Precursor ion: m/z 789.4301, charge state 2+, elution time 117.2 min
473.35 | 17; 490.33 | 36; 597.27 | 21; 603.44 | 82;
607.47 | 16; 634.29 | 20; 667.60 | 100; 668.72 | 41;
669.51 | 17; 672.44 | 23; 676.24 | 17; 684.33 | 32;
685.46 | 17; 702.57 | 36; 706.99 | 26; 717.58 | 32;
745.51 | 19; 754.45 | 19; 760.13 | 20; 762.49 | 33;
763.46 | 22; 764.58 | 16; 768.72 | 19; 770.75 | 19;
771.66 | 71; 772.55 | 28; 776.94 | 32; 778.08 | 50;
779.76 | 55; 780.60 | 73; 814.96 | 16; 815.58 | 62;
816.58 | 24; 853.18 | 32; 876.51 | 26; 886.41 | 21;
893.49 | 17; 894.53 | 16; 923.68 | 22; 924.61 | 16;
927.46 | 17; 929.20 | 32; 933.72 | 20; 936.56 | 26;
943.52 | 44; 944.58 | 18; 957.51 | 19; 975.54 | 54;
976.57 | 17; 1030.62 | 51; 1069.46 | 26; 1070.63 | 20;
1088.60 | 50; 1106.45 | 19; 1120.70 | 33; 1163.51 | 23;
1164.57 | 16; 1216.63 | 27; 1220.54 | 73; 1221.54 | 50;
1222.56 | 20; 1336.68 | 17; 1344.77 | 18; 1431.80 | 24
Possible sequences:
1) GIETFSQLVLQQSK, secure, 99%
Molecular formula: C70H116N18O23
From protein: beta-N-acetylhexosaminidase (CGI_10017246, K1QHI3)
Position in protein: 146-159
Taxon: Magallana gigas
Precursor neutral mass: 1576.846 Da
Order taken from the database: G1-F5
Assigned peaks: y4-NH3 = 473.35; y4 = 490.33; y5 = 603.44; a6 = 607.47; y6 = 702.57; b7-H2O = 745.51; prec-H2O 2+ = 780.60; y7 = 815.58; y7 M+1 = 816.58; b8 = 876.51; y8 = 943.52; y8 M+1 = 944.58; b9-H2O = 957.51; b9 = 975.54; b9 M+1 = 976.57; y9 = 1030.62; b10 = 1088.60; b11 = 1216.63; b12 = 1344.77; b13 = 1431.80

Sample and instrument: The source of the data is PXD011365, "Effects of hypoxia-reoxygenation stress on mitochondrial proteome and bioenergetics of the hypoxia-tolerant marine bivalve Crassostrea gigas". The sample is from Magallana gigas. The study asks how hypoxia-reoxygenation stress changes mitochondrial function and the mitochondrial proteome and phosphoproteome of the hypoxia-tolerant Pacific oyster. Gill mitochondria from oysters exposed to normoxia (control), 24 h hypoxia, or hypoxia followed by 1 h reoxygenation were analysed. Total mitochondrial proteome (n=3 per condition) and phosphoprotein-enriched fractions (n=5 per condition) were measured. Sample details: material: gill mitochondria; extract: phosphoprotein-enriched mitochondrial proteins. Protein digestion was performed with trypsin. The spectra were recorded with CID fragmentation. The fragment scans are low resolution (about ±0.5 m/z).